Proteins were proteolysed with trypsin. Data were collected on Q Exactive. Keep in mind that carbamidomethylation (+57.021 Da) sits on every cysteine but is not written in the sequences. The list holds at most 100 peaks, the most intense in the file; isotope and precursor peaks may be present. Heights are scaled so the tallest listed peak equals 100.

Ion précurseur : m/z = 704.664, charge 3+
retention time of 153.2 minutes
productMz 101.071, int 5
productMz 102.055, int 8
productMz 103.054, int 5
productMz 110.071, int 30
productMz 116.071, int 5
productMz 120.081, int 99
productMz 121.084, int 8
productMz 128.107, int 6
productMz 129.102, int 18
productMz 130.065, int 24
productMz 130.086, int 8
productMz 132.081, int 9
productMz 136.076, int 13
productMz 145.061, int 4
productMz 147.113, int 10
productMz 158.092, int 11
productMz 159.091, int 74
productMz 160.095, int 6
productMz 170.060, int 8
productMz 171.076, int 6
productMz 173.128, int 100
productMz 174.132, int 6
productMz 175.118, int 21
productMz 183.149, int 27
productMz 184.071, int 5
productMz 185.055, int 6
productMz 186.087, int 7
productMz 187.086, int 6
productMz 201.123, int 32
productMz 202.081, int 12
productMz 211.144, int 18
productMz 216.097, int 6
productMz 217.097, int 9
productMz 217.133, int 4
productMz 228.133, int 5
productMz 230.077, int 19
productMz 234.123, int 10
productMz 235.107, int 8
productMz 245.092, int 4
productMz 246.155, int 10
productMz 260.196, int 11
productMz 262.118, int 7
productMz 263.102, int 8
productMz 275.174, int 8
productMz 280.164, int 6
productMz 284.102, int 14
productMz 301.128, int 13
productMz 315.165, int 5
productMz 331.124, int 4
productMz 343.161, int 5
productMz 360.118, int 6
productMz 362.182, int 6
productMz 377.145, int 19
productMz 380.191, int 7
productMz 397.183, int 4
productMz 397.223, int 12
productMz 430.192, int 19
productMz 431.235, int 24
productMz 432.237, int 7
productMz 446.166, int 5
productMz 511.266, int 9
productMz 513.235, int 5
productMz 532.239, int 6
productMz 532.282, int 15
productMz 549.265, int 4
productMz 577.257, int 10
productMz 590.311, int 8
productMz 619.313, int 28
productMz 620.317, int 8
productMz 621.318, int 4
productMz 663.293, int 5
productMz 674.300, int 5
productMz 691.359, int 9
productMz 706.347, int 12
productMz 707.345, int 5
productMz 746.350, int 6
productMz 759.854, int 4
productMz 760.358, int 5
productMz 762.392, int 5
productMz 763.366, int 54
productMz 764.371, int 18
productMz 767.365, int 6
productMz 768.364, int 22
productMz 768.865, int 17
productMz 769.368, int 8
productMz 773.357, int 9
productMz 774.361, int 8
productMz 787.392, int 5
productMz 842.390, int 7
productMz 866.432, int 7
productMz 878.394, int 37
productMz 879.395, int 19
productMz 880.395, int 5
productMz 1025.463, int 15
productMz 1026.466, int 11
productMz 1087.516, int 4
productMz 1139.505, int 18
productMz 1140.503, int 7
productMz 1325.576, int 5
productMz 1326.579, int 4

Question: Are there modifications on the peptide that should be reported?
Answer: No, none to report.

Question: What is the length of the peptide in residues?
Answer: 19 residues.

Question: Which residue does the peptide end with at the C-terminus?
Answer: The residue is arginine (R).

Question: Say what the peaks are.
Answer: 101.07: immonium Q; 120.08: immonium F; 121.08: immonium F M+1; 145.06: GS internal; 158.09: y1-NH3; 159.09: immonium W; 160.10: immonium W M+1; 173.13: a2; 174.13: a2 M+1; 175.12: y1; 183.15: PL-CO internal; 186.09: GQ internal; 201.12: b2; 202.08: ND-CO internal; 211.14: PL internal; 228.13: IN internal; 230.08: ND internal; 234.12: NF-CO internal; 235.11: DF-CO internal; 246.16: y2; 262.12: NF internal; 263.10: DF internal; 301.13: WN internal; 315.17: b3; 343.16: IND internal; 377.15: NDF internal; 397.22: PLW internal; 430.19: b4; 431.24: y4; 432.24: y4 M+1; 511.27: PLWN internal; 513.24: y10²⁺; 532.28: y5; 549.27: a5; 577.26: b5; 619.31: y6; 620.32: y6 M+1; 621.32: y6 M+2; 663.29: y12²⁺; 706.35: y7; 707.35: y7 M+1; 763.37: y8; 764.37: y8 M+1; 768.36: y14²⁺; 768.87: y14²⁺ M+1; 769.37: y14²⁺ M+2; 773.36: PLWNFD internal; 774.36: PLWNFD internal M+1; 787.39: b7; 878.39: y9; 879.40: y9 M+1; 880.40: y9 M+2; 1025.46: y10; 1026.47: y10 M+1; 1087.52: b9; 1139.51: y11; 1140.50: y11 M+1; 1325.58: y12; 1326.58: y12 M+1

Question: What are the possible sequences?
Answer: SINDFPLWNFDGSSTGQAR (confidence 99%)